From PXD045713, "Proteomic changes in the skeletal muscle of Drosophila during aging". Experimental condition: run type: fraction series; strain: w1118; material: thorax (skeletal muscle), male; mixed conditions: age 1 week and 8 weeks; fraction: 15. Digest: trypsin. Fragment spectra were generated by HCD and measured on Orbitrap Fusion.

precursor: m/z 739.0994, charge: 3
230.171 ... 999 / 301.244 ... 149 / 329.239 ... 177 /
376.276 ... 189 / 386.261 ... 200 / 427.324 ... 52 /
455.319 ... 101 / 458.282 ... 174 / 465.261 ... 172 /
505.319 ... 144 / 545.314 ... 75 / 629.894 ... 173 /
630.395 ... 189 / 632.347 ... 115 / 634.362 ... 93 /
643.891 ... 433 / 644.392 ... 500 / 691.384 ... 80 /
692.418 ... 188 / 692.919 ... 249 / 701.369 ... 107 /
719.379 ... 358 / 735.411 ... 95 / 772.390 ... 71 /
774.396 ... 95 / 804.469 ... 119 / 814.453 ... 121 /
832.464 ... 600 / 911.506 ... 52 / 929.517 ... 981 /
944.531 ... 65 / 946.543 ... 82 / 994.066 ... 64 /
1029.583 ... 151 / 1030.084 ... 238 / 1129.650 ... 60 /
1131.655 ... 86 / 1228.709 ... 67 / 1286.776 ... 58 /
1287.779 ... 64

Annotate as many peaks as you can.
  230.171 intact tag
  301.244 a1
  329.239 b1
  376.276 y1
  427.324 internal-PK[TMT6plex]-CO
  455.319 internal-PK[TMT6plex]
  458.282 b2
  465.261 y6(2+)
  505.319 y2
  545.314 b3
  632.347 b4
  634.362 y3
  643.891 b8(2+)
  644.392 b8(2+) M+1
  691.384 a5
  692.418 b9(2+)
  692.919 b9(2+) M+1
  701.369 b5-H2O
  719.379 b5
  735.411 y4
  804.469 a6
  814.453 b6-H2O
  832.464 b6
  911.506 b7-H2O
  929.517 b7
  1286.776 b8
  1287.779 b8 M+1

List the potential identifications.
1. [TMT6plex]-VESSSLPK[TMT6plex]PPTEEK[TMT6plex] (99%)

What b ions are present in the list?
b1, b2, b3, b4, b5, b6, b7, b8 and b9.

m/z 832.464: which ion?
Peak at m/z 832.464, assigned b6: the first 6 residues (VESSSL), charge 1+.